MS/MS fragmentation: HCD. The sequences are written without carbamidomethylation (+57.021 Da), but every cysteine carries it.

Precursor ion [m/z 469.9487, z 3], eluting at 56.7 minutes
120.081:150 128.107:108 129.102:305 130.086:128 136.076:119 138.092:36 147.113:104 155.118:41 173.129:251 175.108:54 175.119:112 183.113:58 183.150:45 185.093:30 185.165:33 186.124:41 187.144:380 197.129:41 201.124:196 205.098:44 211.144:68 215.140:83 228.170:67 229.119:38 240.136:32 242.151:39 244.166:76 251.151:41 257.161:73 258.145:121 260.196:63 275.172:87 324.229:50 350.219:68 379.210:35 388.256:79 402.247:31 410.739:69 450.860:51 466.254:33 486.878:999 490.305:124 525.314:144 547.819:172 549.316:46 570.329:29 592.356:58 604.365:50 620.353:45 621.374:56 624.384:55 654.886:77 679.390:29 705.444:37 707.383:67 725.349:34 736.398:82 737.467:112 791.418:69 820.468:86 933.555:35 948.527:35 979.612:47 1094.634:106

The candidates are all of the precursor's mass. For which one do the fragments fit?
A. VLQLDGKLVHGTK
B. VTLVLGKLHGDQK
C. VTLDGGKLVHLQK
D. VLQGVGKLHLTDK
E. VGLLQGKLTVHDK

The answer is C, VTLDGGKLVHLQK.

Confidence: 0.99
Assignments: 129.10 [y1-H2O] | 130.09 [y1-NH3] | 138.09 [y2++] | 147.11 [y1] | 173.13 [a2] | 183.11 [b2-H2O] | 201.12 [b2] | 257.16 [y2-H2O] | 258.15 [y2-NH3] | 275.17 [y2] | 350.22 [internal LVH] | 379.21 [internal HLQ] | 388.26 [y3] | 490.31 [y9++] | 525.31 [y4] | 547.82 [y10++] | 604.37 [y11++] | 624.38 [y5] | 654.89 [y12++] | 737.47 [y6] | 979.61 [y9] | 1094.63 [y10]